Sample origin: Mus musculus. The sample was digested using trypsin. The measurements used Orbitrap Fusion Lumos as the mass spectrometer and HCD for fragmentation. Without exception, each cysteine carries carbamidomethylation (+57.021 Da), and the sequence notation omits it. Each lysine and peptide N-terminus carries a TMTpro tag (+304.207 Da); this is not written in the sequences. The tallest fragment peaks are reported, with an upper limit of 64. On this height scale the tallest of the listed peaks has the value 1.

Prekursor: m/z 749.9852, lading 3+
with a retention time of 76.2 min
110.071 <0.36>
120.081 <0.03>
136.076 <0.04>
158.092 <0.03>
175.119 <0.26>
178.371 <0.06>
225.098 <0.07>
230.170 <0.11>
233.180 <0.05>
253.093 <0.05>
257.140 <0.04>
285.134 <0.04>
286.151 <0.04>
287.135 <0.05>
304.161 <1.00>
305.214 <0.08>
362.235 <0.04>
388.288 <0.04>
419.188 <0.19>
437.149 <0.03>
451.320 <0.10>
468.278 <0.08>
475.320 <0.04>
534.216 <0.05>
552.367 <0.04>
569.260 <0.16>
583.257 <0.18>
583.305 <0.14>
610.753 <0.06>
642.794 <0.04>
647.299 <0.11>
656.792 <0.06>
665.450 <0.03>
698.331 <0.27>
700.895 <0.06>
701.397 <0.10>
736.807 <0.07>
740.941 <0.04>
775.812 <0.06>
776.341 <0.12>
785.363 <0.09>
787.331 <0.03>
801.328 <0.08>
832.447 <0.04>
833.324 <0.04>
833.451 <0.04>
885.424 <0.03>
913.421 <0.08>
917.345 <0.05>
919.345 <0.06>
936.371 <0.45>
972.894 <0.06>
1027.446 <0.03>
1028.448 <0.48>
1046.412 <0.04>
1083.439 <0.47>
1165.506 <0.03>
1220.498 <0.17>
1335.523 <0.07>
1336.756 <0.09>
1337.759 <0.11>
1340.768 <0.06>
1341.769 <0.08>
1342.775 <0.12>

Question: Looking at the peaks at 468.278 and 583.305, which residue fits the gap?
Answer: The two peaks differ by 115.027; this matches aspartate (D), residue mass 115.027.

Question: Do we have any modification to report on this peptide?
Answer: No, nothing to report.

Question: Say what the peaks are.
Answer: {"y1+ +R": 175.12, "y2+ +E": 304.16, "y3+ +D": 419.19, "y4+ +D": 534.22, "y5+ +L": 647.30, "y6+ +E": 776.34, "y7+ +C": 936.37, "y8+ +F": 1083.44, "y9+ +H": 1220.50, "y9++": 610.75, "y10+ +D": 1335.52, "y12++ +SQ": 775.81, "y13++ +D": 833.32, "b1+ +Y": 468.28, "b2+ +D": 583.31, "b3+ +D": 698.33, "b4+ +S": 785.36, "b5+ +Q": 913.42, "b6+ +D": 1028.45, "b7+ +H": 1165.51, "b7++": 583.26, "b8++ +F": 656.79, "b9++ +C": 736.81, "b10++ +E": 801.33, "b13++ +LDD": 972.89, "y1-NH3+": 158.09, "y2-H2O+": 286.15, "y2-NH3+": 287.14, "y7-NH3+": 919.35, "a5+": 885.42, "DH-CO internal": 225.10, "DH internal": 253.09, "HF-CO internal": 257.14, "HF internal": 285.13, "FCE internal": 437.15, "immonium H": 110.07, "immonium F": 120.08, "immonium Y": 136.08, "tag ion": 305.21}

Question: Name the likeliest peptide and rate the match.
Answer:
1. YDDSQDHFCELDDER (99%)

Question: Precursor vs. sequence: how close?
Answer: Calculated m/z 749.9855 implies an error of -0.4 ppm.

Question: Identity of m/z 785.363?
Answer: Ion b4+ is the peak at m/z 785.363: the first 4 residues (YDDS), charge 1+.